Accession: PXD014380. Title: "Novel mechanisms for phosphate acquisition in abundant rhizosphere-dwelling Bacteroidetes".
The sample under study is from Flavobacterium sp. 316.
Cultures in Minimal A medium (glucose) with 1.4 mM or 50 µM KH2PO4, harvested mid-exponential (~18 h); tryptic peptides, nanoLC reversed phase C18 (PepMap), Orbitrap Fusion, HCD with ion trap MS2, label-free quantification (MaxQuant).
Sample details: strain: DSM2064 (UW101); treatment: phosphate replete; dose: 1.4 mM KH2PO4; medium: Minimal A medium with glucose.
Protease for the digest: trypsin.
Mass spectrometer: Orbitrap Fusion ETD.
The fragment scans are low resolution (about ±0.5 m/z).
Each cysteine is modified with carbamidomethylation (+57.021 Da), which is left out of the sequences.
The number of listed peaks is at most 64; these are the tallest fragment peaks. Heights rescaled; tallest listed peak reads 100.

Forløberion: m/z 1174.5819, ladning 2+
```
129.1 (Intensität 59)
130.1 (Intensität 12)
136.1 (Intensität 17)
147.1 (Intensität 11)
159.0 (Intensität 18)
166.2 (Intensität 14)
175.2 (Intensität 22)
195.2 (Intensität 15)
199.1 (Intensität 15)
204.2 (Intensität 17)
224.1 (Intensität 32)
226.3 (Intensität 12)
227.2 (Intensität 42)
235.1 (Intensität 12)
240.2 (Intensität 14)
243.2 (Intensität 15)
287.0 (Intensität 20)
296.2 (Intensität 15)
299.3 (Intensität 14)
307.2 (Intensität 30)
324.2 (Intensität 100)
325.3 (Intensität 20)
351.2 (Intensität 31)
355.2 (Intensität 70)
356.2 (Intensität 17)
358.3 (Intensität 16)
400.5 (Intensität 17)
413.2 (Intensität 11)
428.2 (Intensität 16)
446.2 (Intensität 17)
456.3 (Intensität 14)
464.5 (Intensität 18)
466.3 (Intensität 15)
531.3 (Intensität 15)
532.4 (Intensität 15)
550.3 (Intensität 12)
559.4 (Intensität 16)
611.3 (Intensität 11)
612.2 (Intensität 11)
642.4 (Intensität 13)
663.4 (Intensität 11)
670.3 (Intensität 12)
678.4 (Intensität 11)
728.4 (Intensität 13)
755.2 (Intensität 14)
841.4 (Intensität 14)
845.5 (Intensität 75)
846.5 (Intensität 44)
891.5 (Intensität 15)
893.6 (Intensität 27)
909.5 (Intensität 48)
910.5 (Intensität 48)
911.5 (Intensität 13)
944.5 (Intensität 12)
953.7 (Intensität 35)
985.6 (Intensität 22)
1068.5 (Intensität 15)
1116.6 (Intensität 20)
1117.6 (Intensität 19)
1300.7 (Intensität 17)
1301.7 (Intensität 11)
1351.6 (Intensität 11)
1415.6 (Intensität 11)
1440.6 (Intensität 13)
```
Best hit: WHPEKPYGMTLVPGGSFIM(ox)GK, probability 0.99
Formula: C109H162N26O28S2
Calculated mass: 2347.1493 Da
Explained intensity: 31%
Backbone bonds with an ion: 8 of 20
Precursor neutral mass: 2347.149 Da
Fragment matches:
y1-H2O	129.1
imm(Y)	136.1
y1	147.1
y2	204.2
a2	296.2
b2	324.2
y3	351.2
y4-H2O	446.2
b4-H2O	532.4
b4	550.3
y5	611.3
b5	678.4
y9-H2O	891.5
y9	909.5
a7	910.5